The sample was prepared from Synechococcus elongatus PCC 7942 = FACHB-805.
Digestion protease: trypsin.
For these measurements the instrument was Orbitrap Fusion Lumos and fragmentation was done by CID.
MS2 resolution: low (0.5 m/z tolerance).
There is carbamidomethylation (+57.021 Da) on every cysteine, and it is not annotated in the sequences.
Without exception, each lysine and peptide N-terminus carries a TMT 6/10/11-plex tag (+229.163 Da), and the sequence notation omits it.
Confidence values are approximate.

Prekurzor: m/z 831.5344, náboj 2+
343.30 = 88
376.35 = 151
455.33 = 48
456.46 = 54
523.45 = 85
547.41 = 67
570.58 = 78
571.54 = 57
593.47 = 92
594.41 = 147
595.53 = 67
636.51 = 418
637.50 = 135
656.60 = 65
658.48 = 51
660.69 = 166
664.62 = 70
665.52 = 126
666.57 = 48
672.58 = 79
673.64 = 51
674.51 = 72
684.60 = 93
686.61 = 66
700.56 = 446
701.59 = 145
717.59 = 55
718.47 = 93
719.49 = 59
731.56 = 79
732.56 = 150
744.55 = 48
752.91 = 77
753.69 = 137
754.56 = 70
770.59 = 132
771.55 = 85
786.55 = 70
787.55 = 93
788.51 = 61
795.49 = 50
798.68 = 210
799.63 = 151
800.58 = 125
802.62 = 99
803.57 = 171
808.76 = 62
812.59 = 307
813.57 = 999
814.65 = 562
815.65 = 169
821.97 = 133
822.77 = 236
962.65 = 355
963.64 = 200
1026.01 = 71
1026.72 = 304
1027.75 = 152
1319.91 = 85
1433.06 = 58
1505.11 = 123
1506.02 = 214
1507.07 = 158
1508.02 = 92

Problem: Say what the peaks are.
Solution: b2 = 700.56; y3 = 636.51; y7 = 962.65; b6 = 1026.72; parent-H2O^2 = 822.77; y7 isotope = 963.64; y8^2 = 660.69; b6 isotope = 1027.75; y1 = 376.35; b2 isotope = 701.59; y3 isotope = 637.50; b1 = 343.30; y2 = 523.45; y8 = 1319.91; a2 = 672.58; b7^2 = 570.58; b5^2 = 456.46

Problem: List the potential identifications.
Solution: {"IKPGGDIFK": "98%"}